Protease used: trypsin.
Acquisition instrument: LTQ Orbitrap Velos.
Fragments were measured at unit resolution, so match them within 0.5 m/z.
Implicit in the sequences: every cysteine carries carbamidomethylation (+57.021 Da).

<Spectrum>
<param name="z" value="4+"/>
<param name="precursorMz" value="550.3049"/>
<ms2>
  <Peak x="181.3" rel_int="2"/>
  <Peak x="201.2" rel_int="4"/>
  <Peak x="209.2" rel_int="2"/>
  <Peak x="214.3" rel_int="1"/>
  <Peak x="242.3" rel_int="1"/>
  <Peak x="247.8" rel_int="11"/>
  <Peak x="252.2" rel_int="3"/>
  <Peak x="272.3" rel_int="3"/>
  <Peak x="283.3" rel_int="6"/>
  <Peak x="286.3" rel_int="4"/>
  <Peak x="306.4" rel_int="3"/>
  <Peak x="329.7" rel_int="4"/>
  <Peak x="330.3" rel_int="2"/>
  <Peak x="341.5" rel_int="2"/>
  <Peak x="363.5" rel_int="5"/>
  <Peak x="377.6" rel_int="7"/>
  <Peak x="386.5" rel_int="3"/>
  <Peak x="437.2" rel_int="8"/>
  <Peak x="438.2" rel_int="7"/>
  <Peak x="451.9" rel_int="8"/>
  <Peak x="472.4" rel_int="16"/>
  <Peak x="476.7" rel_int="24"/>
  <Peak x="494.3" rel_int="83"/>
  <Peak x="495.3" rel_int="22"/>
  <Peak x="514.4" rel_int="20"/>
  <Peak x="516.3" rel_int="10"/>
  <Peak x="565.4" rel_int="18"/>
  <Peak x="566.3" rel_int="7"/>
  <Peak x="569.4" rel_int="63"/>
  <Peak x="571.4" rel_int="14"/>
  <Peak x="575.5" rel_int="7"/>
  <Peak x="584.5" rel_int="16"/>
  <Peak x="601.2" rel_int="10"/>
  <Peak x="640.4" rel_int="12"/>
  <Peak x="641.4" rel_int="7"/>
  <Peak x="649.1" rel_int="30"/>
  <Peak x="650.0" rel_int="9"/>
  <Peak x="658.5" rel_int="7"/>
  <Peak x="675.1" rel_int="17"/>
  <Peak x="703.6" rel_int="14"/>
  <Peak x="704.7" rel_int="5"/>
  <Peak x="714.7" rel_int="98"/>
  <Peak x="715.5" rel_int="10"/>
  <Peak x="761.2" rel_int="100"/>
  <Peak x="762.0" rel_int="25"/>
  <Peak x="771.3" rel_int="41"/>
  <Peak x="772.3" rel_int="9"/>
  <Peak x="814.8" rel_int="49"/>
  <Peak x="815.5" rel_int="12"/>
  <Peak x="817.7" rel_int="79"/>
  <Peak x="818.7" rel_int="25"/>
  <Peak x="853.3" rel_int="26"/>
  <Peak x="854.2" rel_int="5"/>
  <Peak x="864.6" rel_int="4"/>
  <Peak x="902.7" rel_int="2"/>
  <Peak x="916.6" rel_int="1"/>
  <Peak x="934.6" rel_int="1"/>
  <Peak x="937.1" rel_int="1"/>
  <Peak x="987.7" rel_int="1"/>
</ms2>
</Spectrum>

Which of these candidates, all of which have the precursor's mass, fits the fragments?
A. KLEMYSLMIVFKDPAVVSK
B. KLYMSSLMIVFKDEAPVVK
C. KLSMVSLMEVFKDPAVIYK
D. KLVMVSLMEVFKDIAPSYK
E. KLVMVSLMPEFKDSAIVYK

D, sequence KLVMVSLMEVFKDIAPSYK.

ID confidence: confident
Matched peaks: {"247.8": "y_4++", "283.3": "y_5++", "286.3": "b_5++", "329.7": "b_6++", "341.5": "b_3+", "386.5": "b_7++", "451.9": "b_8++", "472.4": "b_4+", "476.7": "y_12+++", "494.3": "y_4+", "495.3": "y_4+ isotope", "514.4": "y_13+++", "516.3": "b_9++", "565.4": "y_5+", "566.3": "y_5+ isotope", "569.4": "b_15+++", "571.4": "b_5+", "575.5": "y_10-H2O++", "584.5": "y_10++", "649.1": "y_11++", "658.5": "b_6+", "703.6": "b_12++", "714.7": "y_12++", "761.2": "b_13++", "771.3": "y_13++", "814.8": "y_14++", "817.7": "b_14++", "853.3": "b_15++"}